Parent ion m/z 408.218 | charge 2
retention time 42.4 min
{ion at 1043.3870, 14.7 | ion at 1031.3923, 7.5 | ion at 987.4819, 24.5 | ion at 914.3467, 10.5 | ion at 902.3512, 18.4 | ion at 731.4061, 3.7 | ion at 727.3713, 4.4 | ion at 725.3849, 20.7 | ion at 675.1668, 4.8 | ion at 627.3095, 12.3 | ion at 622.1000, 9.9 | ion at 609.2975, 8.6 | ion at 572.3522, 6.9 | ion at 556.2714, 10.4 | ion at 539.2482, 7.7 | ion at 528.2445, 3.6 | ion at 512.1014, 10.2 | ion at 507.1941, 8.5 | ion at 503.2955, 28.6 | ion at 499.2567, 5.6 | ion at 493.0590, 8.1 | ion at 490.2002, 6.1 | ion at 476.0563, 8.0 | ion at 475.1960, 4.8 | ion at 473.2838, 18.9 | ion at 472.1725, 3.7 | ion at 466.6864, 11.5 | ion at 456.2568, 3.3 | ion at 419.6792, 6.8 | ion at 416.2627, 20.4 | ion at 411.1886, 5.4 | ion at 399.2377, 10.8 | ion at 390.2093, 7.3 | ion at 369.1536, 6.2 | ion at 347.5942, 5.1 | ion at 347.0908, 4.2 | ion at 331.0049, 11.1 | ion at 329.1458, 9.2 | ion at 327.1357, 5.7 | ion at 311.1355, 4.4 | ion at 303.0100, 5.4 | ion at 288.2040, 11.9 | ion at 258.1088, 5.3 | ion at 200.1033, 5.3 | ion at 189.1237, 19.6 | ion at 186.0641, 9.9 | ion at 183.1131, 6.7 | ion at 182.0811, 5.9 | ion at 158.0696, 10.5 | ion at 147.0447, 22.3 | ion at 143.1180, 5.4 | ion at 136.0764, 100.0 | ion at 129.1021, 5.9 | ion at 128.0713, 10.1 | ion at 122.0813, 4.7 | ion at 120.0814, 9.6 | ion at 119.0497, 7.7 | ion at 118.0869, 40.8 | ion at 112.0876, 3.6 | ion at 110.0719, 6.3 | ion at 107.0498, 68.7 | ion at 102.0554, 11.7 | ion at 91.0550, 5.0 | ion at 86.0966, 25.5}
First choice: QEAVAGAAV
Reliability: secure
Chemical formula: C34H58N10O13 | Calculated monoisotopic mass: 814.4185 Da | Matched intensity: 18% | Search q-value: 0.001 | Protein match: Poly(U)-binding-splicing factor PUF60 (PUF60, Q9UHX1) | Protein's organism: Homo sapiens | Residues whose order the peaks leave open: Q1-E2, V4-A5
Fragment assignments: 118.0869: y1; 189.1237: y2; 258.1088: b2; 329.1458: b3; 499.2567: b5; 556.2714: b6; 627.3095: b7; 311.1355: b3-18; 411.1886: b4-17; 539.2482: b6-17; 609.2975: b7-18; 102.0554: Imm-E

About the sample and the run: The sample is from Homo sapiens. Sample conditions: extract: MHC class I immunoprecipitated peptides. Undigested sample; no protease applied. Note that the instrument was orbitrap.